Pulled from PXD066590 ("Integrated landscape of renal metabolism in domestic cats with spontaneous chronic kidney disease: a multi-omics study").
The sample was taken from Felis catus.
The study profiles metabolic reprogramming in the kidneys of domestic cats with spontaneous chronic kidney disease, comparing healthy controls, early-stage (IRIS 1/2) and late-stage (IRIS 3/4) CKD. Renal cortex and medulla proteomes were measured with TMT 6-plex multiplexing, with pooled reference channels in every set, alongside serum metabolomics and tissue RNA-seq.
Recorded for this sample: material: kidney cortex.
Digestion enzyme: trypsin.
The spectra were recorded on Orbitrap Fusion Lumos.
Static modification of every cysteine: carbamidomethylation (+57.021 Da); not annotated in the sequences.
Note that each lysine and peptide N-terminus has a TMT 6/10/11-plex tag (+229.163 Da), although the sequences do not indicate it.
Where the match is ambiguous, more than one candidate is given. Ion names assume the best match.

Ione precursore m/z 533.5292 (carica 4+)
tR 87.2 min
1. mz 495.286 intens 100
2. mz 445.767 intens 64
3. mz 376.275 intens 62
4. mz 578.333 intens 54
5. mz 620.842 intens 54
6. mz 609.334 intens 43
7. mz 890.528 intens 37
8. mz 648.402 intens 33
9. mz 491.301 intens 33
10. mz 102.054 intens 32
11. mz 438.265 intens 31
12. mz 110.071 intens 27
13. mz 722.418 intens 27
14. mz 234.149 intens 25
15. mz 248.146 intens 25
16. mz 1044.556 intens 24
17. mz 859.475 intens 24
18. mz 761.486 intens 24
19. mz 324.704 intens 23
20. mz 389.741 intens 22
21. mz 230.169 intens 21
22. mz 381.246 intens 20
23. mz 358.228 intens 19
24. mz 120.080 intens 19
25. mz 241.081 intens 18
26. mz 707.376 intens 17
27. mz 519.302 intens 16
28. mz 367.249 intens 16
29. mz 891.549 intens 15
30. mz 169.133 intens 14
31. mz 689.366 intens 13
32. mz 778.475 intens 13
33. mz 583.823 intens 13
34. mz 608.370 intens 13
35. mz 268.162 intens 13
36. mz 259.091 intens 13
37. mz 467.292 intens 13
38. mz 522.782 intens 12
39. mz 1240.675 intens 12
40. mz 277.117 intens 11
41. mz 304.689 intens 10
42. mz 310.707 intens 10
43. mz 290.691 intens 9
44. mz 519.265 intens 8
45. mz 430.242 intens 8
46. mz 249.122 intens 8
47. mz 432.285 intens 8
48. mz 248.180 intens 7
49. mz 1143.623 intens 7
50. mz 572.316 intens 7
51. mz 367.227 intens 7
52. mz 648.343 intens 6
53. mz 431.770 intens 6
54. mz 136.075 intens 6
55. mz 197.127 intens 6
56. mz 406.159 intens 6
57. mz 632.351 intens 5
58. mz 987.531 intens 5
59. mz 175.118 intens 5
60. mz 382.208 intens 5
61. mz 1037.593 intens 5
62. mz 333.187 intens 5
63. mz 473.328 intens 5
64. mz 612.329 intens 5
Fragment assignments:
| m/z | ion |
|---|---|
| 102.054 | immonium E |
| 110.071 | immonium H |
| 120.080 | immonium F |
| 230.169 | whole tag |
| 241.081 | int. EE-18 |
| 249.122 | int. EF-28 |
| 259.091 | int. EE |
| 268.162 | b3^2+ |
| 277.117 | int. EF |
| 324.704 | b4^2+ |
| 367.227 | b1 |
| 376.275 | y1 |
| 381.246 | b5^2+ |
| 406.159 | int. EFE |
| 438.265 | b2 |
| 445.767 | b6^2+ |
| 491.301 | y2 |
| 519.302 | b7^2+ |
| 578.333 | y3 |
| 583.823 | b8^2+ |
| 648.343 | b9^2+ |
| 648.402 | b4 |
| 689.366 | y4-18 |
| 707.376 | y4 |
| 761.486 | b5 |
| 890.528 | b6 |
| 1037.593 | b7 |
Call: HAPLIEFEEEESDK
Match confidence: high
Lower-ranked matches: -
Calculated monoisotopic mass: 2130.0887 Da
Mass error: -0.5 ppm
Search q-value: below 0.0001
From protein: Methylcrotonoyl-CoA carboxylase 1 (MCCC1, A0ABI7YYC7)
Organism: Felis catus
Measured neutral mass: 2130.088 Da
Order not fixed by the main ion series: none